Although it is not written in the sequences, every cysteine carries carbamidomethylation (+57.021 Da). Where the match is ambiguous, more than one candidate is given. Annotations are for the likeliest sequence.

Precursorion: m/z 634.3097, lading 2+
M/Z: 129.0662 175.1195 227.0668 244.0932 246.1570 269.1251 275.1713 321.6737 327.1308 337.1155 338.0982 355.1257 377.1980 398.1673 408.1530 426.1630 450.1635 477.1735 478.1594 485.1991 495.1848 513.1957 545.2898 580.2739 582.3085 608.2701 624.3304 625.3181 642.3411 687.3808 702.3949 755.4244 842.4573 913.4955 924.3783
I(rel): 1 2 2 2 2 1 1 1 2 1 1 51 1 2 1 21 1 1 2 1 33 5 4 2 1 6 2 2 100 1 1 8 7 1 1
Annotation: [(175.1195, "y1"), (227.0668, "b2"), (244.0932, "internal DQ"), (246.1570, "y2"), (321.6737, "y6 2+"), (327.1308, "a3"), (337.1155, "b3-H2O"), (338.0982, "b3-NH3"), (355.1257, "b3"), (377.1980, "y3"), (398.1673, "a4"), (408.1530, "b4-H2O"), (426.1630, "b4"), (485.1991, "a5"), (495.1848, "b5-H2O"), (513.1957, "b5"), (545.2898, "y5"), (608.2701, "b6-H2O"), (625.3181, "y6-NH3"), (642.3411, "y6"), (755.4244, "y7"), (842.4573, "y8"), (913.4955, "y9")]
Interpretation: (pyro)-QDQASLPPAMAR
Confidence in the match: firm
PTMs: cyclisation to pyroglutamate on the N-terminus | Error: +1.7 ppm | Share of listed intensity explained: 94% | Backbone bonds with an ion: 9 of 11 | Organism: Homo sapiens | Precursor neutral mass: 1266.605 Da | Order not shown by the fragments: Q1-D2, P8-A9

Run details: Organism: Homo sapiens. enzyme=trypsin. Precursors were fragmented using HCD.